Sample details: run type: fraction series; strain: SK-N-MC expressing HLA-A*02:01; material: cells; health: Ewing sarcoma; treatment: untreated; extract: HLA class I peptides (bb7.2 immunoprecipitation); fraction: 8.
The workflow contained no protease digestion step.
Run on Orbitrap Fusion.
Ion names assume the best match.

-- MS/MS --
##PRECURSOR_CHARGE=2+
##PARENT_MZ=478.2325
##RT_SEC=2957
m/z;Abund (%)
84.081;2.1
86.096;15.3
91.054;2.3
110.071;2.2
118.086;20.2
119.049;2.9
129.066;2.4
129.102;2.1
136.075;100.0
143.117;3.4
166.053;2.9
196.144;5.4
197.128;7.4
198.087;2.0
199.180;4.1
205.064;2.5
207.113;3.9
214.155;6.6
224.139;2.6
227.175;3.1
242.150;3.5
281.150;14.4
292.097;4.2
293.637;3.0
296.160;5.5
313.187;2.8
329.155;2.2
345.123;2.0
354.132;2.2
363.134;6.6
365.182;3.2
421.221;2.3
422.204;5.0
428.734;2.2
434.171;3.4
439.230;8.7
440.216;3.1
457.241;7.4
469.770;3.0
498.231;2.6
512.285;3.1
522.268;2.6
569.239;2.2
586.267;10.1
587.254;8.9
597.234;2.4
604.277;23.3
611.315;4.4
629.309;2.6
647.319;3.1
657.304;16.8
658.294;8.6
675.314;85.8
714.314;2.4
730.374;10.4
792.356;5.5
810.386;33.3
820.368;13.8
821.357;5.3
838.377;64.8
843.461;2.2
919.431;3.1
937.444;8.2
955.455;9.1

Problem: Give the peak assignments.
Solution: 118.09 (y1 +V), 281.15 (y2 +Y), 714.31 (y7), 242.15 (b2 +QI), 313.19 (b3 +A), 457.24 (b5 +SG), 604.28 (b6 +M[Oxidation]), 675.31 (b7 +A), 838.38 (b8 +Y), 224.14 (b2-H2O), 296.16 (b3-NH3), 439.23 (b5-H2O), 440.22 (b5-NH3), 586.27 (b6-H2O), 587.25 (b6-NH3), 611.32 (b7-CH4SO), 657.30 (b7-H2O), 820.37 (b8-H2O), 821.36 (b8-NH3), 214.16 (a2), 647.32 (a7), 810.39 (a8), 955.46 (precursor), 205.06 (int. GM[Oxidation]), 292.10 (int. SGM[Oxidation]), 363.13 (int. ASGM[Oxidation]), 86.10 (imm L/I), 136.08 (imm Y)

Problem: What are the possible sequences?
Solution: QIASGM[Oxidation]AYV - secure

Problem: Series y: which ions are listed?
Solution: y1, y2 and y7.

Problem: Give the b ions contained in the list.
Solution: b2, b3, b5, b6, b7 and b8.

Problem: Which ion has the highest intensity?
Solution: The m/z 136.075 peak is imm Y, meaning the immonium ion of tyrosine.

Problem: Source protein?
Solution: Proto-oncogene tyrosine-protein kinase Src (SRC, P12931), residues 372 to 380.